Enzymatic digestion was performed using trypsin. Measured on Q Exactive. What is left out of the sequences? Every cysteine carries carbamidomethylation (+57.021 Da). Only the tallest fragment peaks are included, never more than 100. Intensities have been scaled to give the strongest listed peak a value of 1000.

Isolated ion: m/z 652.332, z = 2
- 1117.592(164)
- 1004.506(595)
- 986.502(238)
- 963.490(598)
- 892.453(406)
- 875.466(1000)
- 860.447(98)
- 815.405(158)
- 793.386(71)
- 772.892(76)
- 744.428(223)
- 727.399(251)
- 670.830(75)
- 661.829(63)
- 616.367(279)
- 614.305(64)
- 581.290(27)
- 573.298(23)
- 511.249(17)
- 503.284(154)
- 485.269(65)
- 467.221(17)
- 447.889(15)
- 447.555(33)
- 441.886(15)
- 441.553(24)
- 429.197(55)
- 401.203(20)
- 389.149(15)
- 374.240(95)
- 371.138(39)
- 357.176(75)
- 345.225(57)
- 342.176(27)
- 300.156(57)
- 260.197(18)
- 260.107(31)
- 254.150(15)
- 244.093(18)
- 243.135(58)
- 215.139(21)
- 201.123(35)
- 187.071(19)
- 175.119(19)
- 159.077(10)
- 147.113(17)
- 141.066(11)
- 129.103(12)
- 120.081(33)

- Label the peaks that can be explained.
  129.10 [y1-H2O], 147.11 [y1], 159.08 [a2], 187.07 [b2], 215.14 [LE-CO internal], 243.14 [LE internal], 244.09 [EN internal], 260.11 [MQ internal], 260.20 [y2], 300.16 [b3], 357.18 [IEN internal], 371.14 [EMQ-H2O internal], 374.24 [y3], 389.15 [EMQ internal], 401.20 [a4], 429.20 [b4], 485.27 [y4-H2O], 503.28 [y4], 616.37 [y5], 727.40 [y6-NH3], 744.43 [y6], 875.47 [y7], 986.50 [y8-H2O], 1004.51 [y8], 1117.59 [y9]

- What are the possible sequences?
  ADLEMQIENLK 0.99

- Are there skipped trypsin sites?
  Count: 0.

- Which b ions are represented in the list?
  b2, b3 and b4.

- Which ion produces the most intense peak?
  At m/z 875.466: y7, corresponding to the last 7 residues (MQIENLK), charge 1+.

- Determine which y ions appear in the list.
  y1, y2, y3, y4, y5, y6, y7, y8 and y9.